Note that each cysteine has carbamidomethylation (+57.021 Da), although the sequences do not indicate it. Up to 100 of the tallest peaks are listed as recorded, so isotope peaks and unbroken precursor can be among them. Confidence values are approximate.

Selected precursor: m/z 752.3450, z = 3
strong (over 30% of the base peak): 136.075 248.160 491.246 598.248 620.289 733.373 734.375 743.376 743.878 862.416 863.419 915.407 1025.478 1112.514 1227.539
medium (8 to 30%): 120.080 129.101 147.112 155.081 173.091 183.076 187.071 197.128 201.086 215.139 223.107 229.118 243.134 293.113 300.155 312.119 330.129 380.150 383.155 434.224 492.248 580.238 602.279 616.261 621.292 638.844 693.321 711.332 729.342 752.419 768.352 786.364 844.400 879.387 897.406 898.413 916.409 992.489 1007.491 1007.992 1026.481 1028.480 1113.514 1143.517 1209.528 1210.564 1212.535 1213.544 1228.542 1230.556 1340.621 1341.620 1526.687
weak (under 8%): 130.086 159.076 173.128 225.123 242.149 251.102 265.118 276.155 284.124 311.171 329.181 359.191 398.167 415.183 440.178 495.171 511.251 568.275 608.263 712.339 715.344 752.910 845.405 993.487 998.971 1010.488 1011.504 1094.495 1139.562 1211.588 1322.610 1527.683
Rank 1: EAEAGGTLGELDSYEIEGGETK
Confidence: very strong, 99%
Modifications: none
Elemental formula: C94H147N23O41
Calculated monoisotopic mass: 2254.0125 Da
Precursor error: +0.3 ppm
Observed mass: 2254.013 Da
Order not shown by the fragments: E1-A2, A4-T7, G19-E20
Ion assignments:
| m/z | ion |
|---|---|
| 129.101 | y1-H2O+ |
| 130.086 | y1-NH3+ |
| 136.075 | Imm-Y |
| 147.112 | y1+ |
| 159.076 | GT internal |
| 173.091 | a2+ |
| 183.076 | b2-H2O+ |
| 187.071 | GE internal |
| 197.128 | TL-H2O internal |
| 201.086 | b2+ |
| 215.139 | TL internal |
| 223.107 | SY-CO internal |
| 225.123 | EL-H2O internal |
| 229.118 | LD internal |
| 243.134 | EL internal |
| 248.160 | y2+ |
| 251.102 | SY internal |
| 265.118 | YE-CO internal |
| 293.113 | YE internal |
| 300.155 | LGE internal |
| 312.119 | b3-H2O+ |
| 329.181 | GGTL internal |
| 330.129 | b3+ |
| 359.191 | y3-H2O+ |
| 383.155 | b4-H2O+ |
| 415.183 | GELD internal |
| 434.224 | y4+ |
| 440.178 | b5-H2O+ |
| 491.246 | y5+ |
| 492.248 | y5+ iso1 |
| 495.171 | DSYE internal |
| 598.248 | b7-H2O+ |
| 602.279 | y6-H2O+ |
| 616.261 | b7+ |
| 620.289 | y6+ |
| 621.292 | y6+ iso1 |
| 711.332 | b8-H2O+ |
| 712.339 | b8-H2O+ iso1 |
| 729.342 | b8+ |
| 733.373 | y7+ |
| 734.375 | y7+ iso1 |
| 768.352 | b9-H2O+ |
| 786.364 | b9+ |
| 844.400 | y8-H2O+ |
| 845.405 | y8-H2O+ iso1 |
| 862.416 | y8+ |
| 863.419 | y8+ iso1 |
| 915.407 | b10+ |
| 916.409 | b10+ iso1 |
| 1010.488 | b11-H2O+ |
| 1025.478 | y9+ |
| 1026.481 | y9+ iso1 |
| 1094.495 | y10-H2O+ |
| 1112.514 | y10+ |
| 1113.514 | y10+ iso1 |
| 1143.517 | b12+ |
| 1209.528 | y11-H2O+ |
| 1212.535 | b13-H2O+ |
| 1213.544 | b13-H2O+ iso1 |
| 1227.539 | y11+ |
| 1228.542 | y11+ iso1 |
| 1230.556 | b13+ |
| 1322.610 | y12-H2O+ |
| 1340.621 | y12+ |
| 1341.620 | y12+ iso1 |
| 1526.687 | y14+ |
| 1527.683 | y14+ iso1 |

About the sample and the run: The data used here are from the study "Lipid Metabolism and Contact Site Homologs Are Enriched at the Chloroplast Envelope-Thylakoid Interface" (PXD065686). Biological source: Lathyrus oleraceus. The sample: material: chloroplast membrane fraction; extract: sucrose gradient membrane fraction, in-gel tryptic digest. Enzyme: trypsin. The spectra were recorded on Orbitrap Eclipse.